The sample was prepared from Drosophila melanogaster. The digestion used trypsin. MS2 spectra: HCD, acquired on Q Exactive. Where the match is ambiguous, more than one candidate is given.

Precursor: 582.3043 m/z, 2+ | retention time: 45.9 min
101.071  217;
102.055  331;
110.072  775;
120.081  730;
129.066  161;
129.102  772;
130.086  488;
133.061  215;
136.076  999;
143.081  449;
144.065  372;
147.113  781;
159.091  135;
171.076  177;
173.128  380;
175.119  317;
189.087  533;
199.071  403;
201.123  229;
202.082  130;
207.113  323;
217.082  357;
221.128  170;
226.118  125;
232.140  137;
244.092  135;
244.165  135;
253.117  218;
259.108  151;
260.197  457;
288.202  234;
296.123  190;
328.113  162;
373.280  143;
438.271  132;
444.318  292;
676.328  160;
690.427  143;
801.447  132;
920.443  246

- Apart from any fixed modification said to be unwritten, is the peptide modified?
  Yes, the peptide bears oxidation on M5.

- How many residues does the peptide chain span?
  Its length is 10 residues.

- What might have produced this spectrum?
  DTEQM[Oxidation]VAILK [firm, 99%]

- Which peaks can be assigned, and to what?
  147.113  y1
260.197  y2
373.280  y3
444.318  y4
690.427  y6
217.082  b2
129.102  y1-H2O
130.086  y1-NH3
801.447  y7-NH3
199.071  b2-H2O
328.113  b3-H2O
189.087  a2
101.071  Imm-Q
102.055  Imm-E

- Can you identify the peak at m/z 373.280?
  The signal at m/z 373.280 is annotated y3: the last 3 residues (ILK), charge 1+.